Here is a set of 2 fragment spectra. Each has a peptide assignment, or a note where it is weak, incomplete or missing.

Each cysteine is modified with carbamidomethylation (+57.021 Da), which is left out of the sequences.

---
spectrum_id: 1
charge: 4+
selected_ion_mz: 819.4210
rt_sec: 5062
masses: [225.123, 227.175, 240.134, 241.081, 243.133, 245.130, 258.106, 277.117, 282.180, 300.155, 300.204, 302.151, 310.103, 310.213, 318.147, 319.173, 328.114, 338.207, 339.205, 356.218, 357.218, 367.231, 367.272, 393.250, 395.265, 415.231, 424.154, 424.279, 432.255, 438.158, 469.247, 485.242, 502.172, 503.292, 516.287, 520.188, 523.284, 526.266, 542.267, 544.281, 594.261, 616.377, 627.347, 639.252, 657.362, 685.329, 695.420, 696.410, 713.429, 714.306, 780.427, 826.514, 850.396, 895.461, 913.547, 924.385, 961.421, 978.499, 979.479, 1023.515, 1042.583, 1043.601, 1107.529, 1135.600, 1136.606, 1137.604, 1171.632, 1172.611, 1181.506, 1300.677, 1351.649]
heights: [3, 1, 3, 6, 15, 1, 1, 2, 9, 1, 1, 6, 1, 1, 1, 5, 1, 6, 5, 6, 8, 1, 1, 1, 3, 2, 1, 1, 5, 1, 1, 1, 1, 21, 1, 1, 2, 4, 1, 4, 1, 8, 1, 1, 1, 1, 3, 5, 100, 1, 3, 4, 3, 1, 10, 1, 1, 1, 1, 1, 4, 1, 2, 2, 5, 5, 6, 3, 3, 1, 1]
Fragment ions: 225.123 = b2-H2O, 227.175 = int. LL, 243.133 = b2, 245.130 = int. LM, 258.106 = int. QE, 277.117 = int. FE, 282.180 = int. PIA, 302.151 = int. LMG, 319.173 = y3, 338.207 = b3-H2O, 339.205 = int. PIQ, 356.218 = b3, 357.218 = y7++, 395.265 = int. IPIA, 415.231 = y4-NH3, 424.154 = int. FEM(+15.99), 432.255 = y4, 469.247 = b4-H2O, 503.292 = y5, 516.287 = a5, 520.188 = int. EM(+15.99)GW, 523.284 = int. PSPIQ, 526.266 = b5-H2O, 544.281 = b5, 616.377 = y6, 657.362 = b6, 695.420 = y7-H2O, 696.410 = y7-NH3, 713.429 = y7, 826.514 = y8, 913.547 = y9, 979.479 = b17-NH3++, 1042.583 = y10, 1107.529 = b19-H2O++, 1171.632 = y11
Proposed peptides: {"ELLMGIFEM(+15.99)GWEKPSPIQEESIPIALSGR isolated at M+1": "55%", "ELLMGIFEMGWEKPSP(+15.99)IQEESIPIALSGR isolated at M+1": "15%", "ELLMGIFEMGWEKP(+15.99)SPIQEESIPIALSGR isolated at M+1": "15%"}
The doubt is over which residue is modified.

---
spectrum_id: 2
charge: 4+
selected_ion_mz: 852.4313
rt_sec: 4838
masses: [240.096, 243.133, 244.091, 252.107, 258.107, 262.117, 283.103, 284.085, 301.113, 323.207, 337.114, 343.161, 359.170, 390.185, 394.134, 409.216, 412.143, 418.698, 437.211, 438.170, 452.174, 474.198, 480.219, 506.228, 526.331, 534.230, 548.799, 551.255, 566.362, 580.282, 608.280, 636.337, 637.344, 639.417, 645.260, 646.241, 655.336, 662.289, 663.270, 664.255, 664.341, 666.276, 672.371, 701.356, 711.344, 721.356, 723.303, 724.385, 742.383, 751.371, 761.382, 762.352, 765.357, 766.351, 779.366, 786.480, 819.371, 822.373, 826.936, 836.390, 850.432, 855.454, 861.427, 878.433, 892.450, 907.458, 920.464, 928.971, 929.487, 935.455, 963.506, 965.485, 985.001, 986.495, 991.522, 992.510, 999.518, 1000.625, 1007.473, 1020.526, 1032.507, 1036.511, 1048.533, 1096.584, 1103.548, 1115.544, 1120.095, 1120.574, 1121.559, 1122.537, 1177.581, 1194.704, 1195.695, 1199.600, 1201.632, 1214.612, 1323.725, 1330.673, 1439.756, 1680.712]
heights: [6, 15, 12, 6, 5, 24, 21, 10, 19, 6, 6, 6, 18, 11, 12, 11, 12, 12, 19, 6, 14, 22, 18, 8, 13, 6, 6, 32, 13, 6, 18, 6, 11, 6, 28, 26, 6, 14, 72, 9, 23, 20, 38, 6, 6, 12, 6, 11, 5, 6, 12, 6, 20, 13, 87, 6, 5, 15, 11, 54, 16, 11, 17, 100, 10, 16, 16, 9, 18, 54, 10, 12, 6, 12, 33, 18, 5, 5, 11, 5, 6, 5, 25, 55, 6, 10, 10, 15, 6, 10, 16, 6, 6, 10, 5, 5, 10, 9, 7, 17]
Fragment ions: none
Proposed peptides: unidentified

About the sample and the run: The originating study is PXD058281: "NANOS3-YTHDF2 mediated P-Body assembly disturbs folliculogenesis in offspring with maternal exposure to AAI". Sample: Mus musculus. The study asks how maternal exposure to aristolochic acid I disturbs P-body assembly and RNA metabolism in neonatal mouse oocytes during primordial follicle formation. DDX6 immunoprecipitation followed by mass spectrometry was used to identify RNA-processing proteins associated with this P-body core component. Digestion of the proteins employed trypsin. Tandem mass spectra were obtained on Q Exactive HF by means of HCD fragmentation.